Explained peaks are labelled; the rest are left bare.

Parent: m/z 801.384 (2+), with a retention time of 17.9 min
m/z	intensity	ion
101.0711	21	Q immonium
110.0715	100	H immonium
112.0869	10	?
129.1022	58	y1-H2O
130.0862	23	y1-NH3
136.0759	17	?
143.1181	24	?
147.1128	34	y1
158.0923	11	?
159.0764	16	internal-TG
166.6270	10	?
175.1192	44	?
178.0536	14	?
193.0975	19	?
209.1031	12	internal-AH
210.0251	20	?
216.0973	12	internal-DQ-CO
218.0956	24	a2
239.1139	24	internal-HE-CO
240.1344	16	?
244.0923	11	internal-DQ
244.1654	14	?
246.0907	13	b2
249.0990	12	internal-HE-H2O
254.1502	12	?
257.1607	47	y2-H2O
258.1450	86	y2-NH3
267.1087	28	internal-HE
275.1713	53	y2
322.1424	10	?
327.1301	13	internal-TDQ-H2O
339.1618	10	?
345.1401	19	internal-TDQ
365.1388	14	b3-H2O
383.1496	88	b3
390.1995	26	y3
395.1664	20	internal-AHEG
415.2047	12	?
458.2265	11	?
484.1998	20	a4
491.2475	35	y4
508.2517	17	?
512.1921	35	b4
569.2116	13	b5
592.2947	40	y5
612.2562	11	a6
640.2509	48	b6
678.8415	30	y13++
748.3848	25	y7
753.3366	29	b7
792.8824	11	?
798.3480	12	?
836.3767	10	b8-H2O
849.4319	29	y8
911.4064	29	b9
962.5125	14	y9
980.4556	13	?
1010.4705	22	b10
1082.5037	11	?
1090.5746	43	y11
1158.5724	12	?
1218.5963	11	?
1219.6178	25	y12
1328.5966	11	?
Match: (+43.01)-MAHEGALTGVTTDQK (99%)
Modified residues: carbamylation on the N-terminus
Matched intensity: 77%
Organism: Homo sapiens

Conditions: Sample origin: Homo sapiens. Digest: trypsin. Ion dissociation was performed by HCD.